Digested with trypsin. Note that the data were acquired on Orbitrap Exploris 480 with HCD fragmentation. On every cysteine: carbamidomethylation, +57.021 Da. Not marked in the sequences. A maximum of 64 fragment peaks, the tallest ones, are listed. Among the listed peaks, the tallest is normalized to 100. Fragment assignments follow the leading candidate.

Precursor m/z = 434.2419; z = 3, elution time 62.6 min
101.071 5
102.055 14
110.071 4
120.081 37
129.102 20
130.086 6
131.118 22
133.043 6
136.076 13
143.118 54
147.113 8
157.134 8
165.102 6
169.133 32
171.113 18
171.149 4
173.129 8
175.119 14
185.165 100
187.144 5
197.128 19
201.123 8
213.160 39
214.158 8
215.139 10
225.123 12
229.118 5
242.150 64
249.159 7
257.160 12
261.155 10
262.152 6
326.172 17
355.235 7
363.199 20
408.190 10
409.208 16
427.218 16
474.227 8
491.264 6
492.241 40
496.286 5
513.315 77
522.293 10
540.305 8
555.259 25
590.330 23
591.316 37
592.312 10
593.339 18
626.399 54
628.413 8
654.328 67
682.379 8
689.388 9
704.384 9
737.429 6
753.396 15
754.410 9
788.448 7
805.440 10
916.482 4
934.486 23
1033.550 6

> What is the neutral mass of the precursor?
By the relation M = (m/z − 1.00728) × 3, M is 1299.704 Da.

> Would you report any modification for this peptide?
The answer is no.

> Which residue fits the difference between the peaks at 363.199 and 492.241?
The match is glutamate (E): gap 129.042, residue mass 129.043.

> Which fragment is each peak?
mz,ion
175.119,y1 +R
262.152,y2 +S
363.199,y3 +T
492.241,y4 +E
591.316,y5 +V
704.384,y6 +I
805.440,y7 +T
934.486,y8 +E
1033.550,y9 +V
171.113,b2 +AV
474.227,y4-H2O
916.482,y8-H2O
143.118,a2
326.172,int PVE
427.218,int PVET
540.305,int PVETI
102.055,E immonium

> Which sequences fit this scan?
* AVPVETIVETSR (0.99)

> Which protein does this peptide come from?
OmpA family protein (DWX27_07550, A0A3E4KW00, Bacteroides intestinalis), residues 257 to 268.